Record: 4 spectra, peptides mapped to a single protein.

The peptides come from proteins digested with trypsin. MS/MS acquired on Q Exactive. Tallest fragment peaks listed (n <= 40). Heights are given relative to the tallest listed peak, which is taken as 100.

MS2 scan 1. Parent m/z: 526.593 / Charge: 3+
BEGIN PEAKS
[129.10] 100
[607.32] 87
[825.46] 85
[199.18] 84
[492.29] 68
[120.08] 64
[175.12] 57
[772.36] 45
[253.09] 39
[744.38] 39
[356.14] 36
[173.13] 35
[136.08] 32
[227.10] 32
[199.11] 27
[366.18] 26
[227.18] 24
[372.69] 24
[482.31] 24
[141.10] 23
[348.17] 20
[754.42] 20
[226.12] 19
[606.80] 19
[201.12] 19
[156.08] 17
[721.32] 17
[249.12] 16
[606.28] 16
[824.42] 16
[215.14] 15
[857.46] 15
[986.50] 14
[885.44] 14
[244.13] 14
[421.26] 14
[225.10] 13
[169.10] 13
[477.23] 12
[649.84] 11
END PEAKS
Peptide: LDHPEELHDAFVR (99%)
Peak labels: 120.08 -> F immonium | 175.12 -> y1+ | 201.12 -> a2+ | 348.17 -> b3-H2O+ | 356.14 -> int(PEE) | 366.18 -> b3+ | 372.69 -> y6++ | 421.26 -> y3+ | 477.23 -> b8-H2O++ | 492.29 -> y4+ | 606.80 -> y10++ | 607.32 -> y5+ | 721.32 -> b6+ | 744.38 -> y6+ | 857.46 -> y7+ | 986.50 -> y8+

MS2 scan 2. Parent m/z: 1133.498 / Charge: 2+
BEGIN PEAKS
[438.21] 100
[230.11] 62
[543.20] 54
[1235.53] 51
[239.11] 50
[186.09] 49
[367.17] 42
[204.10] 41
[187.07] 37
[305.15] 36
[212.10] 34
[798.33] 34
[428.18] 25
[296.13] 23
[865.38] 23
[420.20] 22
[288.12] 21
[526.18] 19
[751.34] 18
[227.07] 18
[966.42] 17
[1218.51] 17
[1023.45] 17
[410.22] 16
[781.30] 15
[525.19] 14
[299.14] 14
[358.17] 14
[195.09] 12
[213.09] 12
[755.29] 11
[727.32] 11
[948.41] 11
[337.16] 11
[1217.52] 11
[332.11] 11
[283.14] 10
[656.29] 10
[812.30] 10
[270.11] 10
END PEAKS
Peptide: THGAAPSENTGPDPNSEDLATQG (99%)
Peak labels: 186.09 -> y2-H2O+ | 187.07 -> y2-NH3+ | 195.09 -> int(HG) | 204.10 -> y2+ | 212.10 -> int(PN) | 213.09 -> int(PD) | 230.11 -> int(TQ) | 239.11 -> b2+ | 270.11 -> int(GPD) | 288.12 -> y3-NH3+ | 296.13 -> b3+ | 299.14 -> int(PNS) | 305.15 -> y3+ | 332.11 -> int(SED) | 337.16 -> int(HGAA) | 358.17 -> y4-H2O+ | 367.17 -> b4+ | 410.22 -> a5+ | 420.20 -> b5-H2O+ | 428.18 -> int(PSEN) | 438.21 -> b5+ | 543.20 -> int(PNSED) | 656.29 -> int(PNSEDL) | 751.34 -> b8+ | 865.38 -> b9+ | 948.41 -> b10-H2O+ | 966.42 -> b10+ | 1023.45 -> b11+ | 1217.52 -> b13-H2O+ | 1218.51 -> b13-NH3+ | 1235.53 -> b13+

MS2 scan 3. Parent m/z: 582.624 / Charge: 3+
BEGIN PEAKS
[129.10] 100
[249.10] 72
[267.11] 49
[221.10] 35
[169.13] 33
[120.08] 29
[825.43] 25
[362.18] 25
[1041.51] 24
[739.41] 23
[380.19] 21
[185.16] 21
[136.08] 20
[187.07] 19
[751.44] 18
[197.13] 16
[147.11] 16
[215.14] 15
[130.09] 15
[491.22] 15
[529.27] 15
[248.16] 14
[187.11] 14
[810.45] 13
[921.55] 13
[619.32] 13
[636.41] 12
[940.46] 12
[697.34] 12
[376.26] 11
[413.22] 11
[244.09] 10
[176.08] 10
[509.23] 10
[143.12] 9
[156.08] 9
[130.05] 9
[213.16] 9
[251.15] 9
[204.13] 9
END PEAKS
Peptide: EHLEPVTDGFRNFGK (99%)
Peak labels: 120.08 -> F immonium | 129.10 -> y1-H2O+ | 130.09 -> y1-NH3+ | 147.11 -> y1+ | 169.13 -> int(PV-CO) | 187.11 -> y2-NH3+ | 197.13 -> int(PV) | 204.13 -> y2+ | 249.10 -> b2-H2O+ | 251.15 -> int(HL) | 267.11 -> b2+ | 362.18 -> b3-H2O+ | 380.19 -> b3+ | 413.22 -> y7++ | 491.22 -> b4-H2O+ | 509.23 -> b4+ | 619.32 -> y11++ | 825.43 -> y7+ | 940.46 -> y8+ | 1041.51 -> y9+

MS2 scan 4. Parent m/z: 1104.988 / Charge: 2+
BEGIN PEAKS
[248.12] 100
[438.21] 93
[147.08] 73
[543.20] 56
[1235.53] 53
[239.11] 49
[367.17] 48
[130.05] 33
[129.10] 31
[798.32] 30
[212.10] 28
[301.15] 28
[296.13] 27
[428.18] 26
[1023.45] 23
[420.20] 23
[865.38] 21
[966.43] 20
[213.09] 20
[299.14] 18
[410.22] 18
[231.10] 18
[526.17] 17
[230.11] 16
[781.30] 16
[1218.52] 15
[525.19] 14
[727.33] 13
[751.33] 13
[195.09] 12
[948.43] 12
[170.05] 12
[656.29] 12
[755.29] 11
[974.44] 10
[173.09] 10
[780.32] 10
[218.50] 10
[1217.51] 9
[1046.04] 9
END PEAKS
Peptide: THGAAPSENTGPDPNSEDLATQ (99%)
Peak labels: 130.05 -> y1-NH3+ | 147.08 -> y1+ | 173.09 -> int(AT) | 195.09 -> int(HG) | 212.10 -> int(PN) | 213.09 -> int(PD) | 230.11 -> y2-H2O+ | 231.10 -> y2-NH3+ | 239.11 -> b2+ | 248.12 -> y2+ | 296.13 -> b3+ | 299.14 -> int(PNS) | 301.15 -> y3-H2O+ | 367.17 -> b4+ | 420.20 -> b5-H2O+ | 428.18 -> int(PSEN) | 438.21 -> b5+ | 543.20 -> int(PNSED) | 656.29 -> int(PNSEDL) | 751.33 -> b8+ | 865.38 -> b9+ | 966.43 -> b10+ | 974.44 -> y9+ | 1023.45 -> b11+ | 1217.51 -> b13-H2O+ | 1235.53 -> b13+

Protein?
Catalase-peroxidase (katG, A0A177E2R1, Alternaria alternata).

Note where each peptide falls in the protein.
THGAAPSENTGPDPNSEDLATQ (288-309), THGAAPSENTGPDPNSEDLATQG (288-310), LDHPEELHDAFVR (410-422), EHLEPVTDGFRNFGK (588-602).

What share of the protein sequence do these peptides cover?
51 of 760 residues (7%).